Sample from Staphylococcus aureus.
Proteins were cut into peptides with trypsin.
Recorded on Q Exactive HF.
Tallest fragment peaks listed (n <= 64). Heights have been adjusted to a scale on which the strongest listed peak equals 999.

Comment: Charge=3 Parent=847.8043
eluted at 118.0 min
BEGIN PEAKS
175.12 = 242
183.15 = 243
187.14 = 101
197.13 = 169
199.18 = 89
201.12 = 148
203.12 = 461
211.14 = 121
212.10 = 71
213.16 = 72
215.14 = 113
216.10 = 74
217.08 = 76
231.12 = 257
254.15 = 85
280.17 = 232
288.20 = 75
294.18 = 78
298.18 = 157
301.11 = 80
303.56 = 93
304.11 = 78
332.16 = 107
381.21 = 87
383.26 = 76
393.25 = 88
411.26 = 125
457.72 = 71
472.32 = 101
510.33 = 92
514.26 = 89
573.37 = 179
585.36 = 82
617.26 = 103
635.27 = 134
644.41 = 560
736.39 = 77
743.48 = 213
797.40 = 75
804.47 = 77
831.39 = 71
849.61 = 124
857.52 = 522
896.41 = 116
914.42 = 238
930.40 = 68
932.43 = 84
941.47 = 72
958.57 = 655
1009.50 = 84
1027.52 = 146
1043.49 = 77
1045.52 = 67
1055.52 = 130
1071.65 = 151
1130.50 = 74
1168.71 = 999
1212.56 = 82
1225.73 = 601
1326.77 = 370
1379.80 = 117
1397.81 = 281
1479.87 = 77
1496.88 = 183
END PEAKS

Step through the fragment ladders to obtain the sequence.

The precursor appears at m/z 847.8043 with charge 3+; its neutral mass is 2540.391 Da.

y series, C-terminal residue first, counted from water plus a proton (19.018):
y1 175.12: +156.10 = R
y2 288.20: +113.08 = L/I
y4 472.32: +184.12 = a gap that may be A + L/I (this step gives no order)
y5 573.37: +101.05 = T
y6 644.41: +71.04 = A
y7 743.48: +99.07 = V
y8 857.52: +114.04 = N
y9 958.57: +101.05 = T
y10 1071.65: +113.08 = L/I
y11 1168.71: +97.06 = P
y12 1225.73: +57.02 = G
y13 1326.77: +101.04 = T
y14 1397.81: +71.04 = A
y15 1496.88: +99.07 = V
The last y ion falls 1044.52 short of MH+, which corresponds to a stretch of undetermined residues

The b ladder begins at 1.007 (a proton) and is read from the N-terminus:
b2 231.12: +230.11 = a gap that may be M + V (this step gives no order)
b3 332.16: +101.04 = T
b? 635.27: +303.11 = a stretch of undetermined residues
b? 831.39: +196.12 = a gap that may be P + V (this step gives no order)
b? 932.43: +101.04 = T
b? 1045.52: +113.09 = L/I

So far the sequence reads [230.11 Da]T[303.11 Da][196.12 Da]TLVATGPLTNVAT[184.12 Da]LR, with masses in place of the unread parts. Mass does not tell L from I, so L stands for either.

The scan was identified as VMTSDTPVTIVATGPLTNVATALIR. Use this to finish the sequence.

230.11 Da is VM, whose residues add up to 230.109.
303.11 Da is SDT, whose residues add up to 303.107.
196.12 Da is PV, whose residues add up to 196.121.
184.12 Da is AL, whose residues add up to 184.121.
Total: 2540.388 Da calculated, 2540.391 Da from the precursor.

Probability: 0.99
Marked peaks: y1 = 175.12; internal PL-CO = 183.15; internal TI-CO = 187.14; internal PV = 197.13; internal VT = 201.12; a2 = 203.12; internal PL = 211.14; internal IV = 213.16; internal TI = 215.14; internal TN = 216.10; internal DT = 217.08; b2 = 231.12; internal TPV-H2O = 280.17; y2 = 288.20; internal TPV = 298.18; internal TSD = 304.11; b3 = 332.16; internal PVTI = 411.26; y4 = 472.32; internal PVTIV = 510.33; y5 = 573.37; b6-H2O = 617.26; b6 = 635.27; y6 = 644.41; y7 = 743.48; b8 = 831.39; y8 = 857.52; b9-H2O = 914.42; b9 = 932.43; y9 = 958.57; b10-H2O = 1027.52; b10 = 1045.52; y10 = 1071.65; y11 = 1168.71; y12 = 1225.73; y13 = 1326.77; y14-H2O = 1379.80; y14 = 1397.81; y15 = 1496.88